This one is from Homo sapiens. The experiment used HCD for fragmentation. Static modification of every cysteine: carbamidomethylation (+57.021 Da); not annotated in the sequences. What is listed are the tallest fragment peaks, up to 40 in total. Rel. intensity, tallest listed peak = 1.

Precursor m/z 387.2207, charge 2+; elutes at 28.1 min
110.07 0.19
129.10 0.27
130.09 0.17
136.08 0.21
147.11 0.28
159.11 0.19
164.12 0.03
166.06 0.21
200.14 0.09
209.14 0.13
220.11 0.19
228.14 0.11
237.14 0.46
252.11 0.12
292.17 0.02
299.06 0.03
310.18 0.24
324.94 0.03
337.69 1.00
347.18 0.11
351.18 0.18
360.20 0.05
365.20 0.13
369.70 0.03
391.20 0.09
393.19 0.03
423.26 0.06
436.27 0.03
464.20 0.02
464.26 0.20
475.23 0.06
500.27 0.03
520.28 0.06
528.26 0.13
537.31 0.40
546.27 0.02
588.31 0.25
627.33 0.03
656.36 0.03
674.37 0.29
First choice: VHNLYK 99%
Backbone bonds with an ion: 5 of 5; Protein: Adenosylhomocysteinase (AHCY, P23526); Protein positions: 161-166; Precursor neutral mass: 772.427 Da
Fragment assignments: 110.07: immonium H; 129.10: y1-H2O; 130.09: y1-NH3; 136.08: immonium Y; 147.11: y1; 200.14: internal-NL-CO; 209.14: a2; 228.14: internal-NL; 237.14: b2; 252.11: internal-HN; 292.17: y2-H2O; 310.18: y2; 337.69: y5^2; 351.18: b3; 365.20: internal-HNL; 391.20: internal-NLY; 423.26: y3; 436.27: a4; 464.26: b4; 520.28: y4-NH3; 528.26: internal-HNLY; 537.31: y4; 627.33: b5; 674.37: y5